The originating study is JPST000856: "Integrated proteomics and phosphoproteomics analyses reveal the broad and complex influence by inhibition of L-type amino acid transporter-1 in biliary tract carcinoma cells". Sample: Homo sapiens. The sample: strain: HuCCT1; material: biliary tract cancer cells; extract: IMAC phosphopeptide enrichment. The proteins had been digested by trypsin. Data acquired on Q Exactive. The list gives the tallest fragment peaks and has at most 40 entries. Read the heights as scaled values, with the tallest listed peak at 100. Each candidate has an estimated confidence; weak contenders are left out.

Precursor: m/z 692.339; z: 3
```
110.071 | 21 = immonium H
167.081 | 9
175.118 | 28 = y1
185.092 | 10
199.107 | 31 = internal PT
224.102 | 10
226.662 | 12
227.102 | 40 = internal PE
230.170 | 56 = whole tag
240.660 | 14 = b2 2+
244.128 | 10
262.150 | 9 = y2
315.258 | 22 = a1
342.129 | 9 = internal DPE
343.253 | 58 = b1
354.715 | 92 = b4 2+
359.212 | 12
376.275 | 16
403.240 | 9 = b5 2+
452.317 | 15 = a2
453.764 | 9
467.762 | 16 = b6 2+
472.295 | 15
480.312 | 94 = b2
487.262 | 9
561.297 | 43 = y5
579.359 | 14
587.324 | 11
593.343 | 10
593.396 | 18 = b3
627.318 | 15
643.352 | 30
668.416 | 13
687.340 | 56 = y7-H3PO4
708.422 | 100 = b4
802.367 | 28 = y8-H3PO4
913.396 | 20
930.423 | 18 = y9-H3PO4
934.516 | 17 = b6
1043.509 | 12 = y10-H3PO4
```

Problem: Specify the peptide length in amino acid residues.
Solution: Its length is 16 residues.

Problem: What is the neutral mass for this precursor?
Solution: It comes to 2073.995 Da, via (m/z − 1.00728) × 3.

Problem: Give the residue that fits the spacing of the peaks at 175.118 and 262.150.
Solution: Spacing 87.032 -> serine (S), residue mass 87.032.

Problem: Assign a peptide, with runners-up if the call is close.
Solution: (tmt)-IHIDPEIQDGS(ph)PTTSR
Estimated probability: 99%

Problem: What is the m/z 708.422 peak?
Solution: mz=708.422; ion=b4; description=the first 4 residues (IHID), charge 1+

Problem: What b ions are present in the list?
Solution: b1, b2, b3, b4, b5 and b6.

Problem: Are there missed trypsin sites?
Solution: It has none.

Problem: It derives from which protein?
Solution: PDZ and LIM domain protein 4 (PDLIM4, P50479), residues 102 to 117.